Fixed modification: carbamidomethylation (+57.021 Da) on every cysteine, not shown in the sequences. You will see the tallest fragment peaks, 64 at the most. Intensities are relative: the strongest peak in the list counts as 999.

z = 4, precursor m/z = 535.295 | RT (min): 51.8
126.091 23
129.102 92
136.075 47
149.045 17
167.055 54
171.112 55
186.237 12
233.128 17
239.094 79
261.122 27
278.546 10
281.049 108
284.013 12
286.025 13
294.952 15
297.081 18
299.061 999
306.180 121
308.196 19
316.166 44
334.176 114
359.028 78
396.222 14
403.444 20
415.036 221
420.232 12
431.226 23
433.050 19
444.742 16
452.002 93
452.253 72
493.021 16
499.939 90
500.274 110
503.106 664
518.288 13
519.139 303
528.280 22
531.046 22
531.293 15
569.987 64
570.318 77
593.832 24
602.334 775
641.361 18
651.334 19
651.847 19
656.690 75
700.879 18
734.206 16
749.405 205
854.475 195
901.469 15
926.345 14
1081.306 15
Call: [Acetyl]-KYPPLPVDKLEEEINRR (99%)
PTMs: acetylation on the N-terminus | Elemental formula: C96H156N26O29 | Calculated mass: 2137.1532 Da | Matched intensity: 44% | Bond coverage: 7 of 16 | Protein: Receptor-type tyrosine-protein phosphatase alpha (PTPRA, P18433) | Position in protein: 217-233 | Precursor neutral mass: 2137.151 Da | Order taken from the database: V7-D8, K9-R17
Marked peaks:
immonium Y 136.075
b1 171.112
a2 306.180
internal PPL 308.196
b2-H2O 316.166
b2 334.176
y9+++ 396.222
b3 431.226
y15++++ 452.002
y15++++ 13C 452.253
y12+++ 499.939
internal KLEE 500.274
b4 528.280
prec-NH3++++ 531.046
prec-NH3++++ 13C 531.293
y14+++ 569.987
y14+++ 13C 570.318
y9++ 593.832
y15+++ 602.334
b5 641.361
y16+++ 656.690
y11++ 700.879
y12++ 749.405
y14++ 854.475

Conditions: Organism: Homo sapiens. The proteins had been digested by trypsin. The peptide ions were fragmented by HCD.